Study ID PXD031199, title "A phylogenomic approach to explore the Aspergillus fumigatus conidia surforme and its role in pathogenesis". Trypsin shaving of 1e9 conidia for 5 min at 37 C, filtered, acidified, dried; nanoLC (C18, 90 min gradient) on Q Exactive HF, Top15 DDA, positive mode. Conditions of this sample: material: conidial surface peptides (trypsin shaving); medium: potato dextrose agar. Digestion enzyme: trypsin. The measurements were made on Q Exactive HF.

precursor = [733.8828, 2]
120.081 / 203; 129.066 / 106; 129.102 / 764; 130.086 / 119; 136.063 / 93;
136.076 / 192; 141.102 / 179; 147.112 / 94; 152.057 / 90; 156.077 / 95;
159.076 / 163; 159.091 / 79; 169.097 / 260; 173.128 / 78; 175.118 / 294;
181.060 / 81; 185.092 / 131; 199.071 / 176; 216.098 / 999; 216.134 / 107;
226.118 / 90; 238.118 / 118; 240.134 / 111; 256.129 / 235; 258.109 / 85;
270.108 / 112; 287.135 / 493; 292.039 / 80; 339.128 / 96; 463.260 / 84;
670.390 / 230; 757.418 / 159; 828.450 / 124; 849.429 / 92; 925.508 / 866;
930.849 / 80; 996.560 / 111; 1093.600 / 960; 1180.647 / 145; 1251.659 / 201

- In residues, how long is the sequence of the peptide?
  It contains 15 residues.

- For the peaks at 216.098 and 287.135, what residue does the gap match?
  The separation is 71.037, consistent with alanine (A) at residue mass 71.037.

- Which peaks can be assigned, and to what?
  141.102 -> internal PA-CO, 159.076 -> internal AS, 169.097 -> internal PA, 175.118 -> y1, 185.092 -> internal SP, 199.071 -> b2-NH3, 216.098 -> b2, 238.118 -> internal ASP-H2O, 240.134 -> internal APA, 256.129 -> internal ASP, 270.108 -> b3-NH3, 287.135 -> b3, 463.260 -> y9^2+, 670.390 -> y6, 757.418 -> y7, 828.450 -> y8, 925.508 -> y9, 996.560 -> y10, 1093.600 -> y11, 1180.647 -> y12, 1251.659 -> y13

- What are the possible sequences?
  1) SQASPAPASPVVAER | high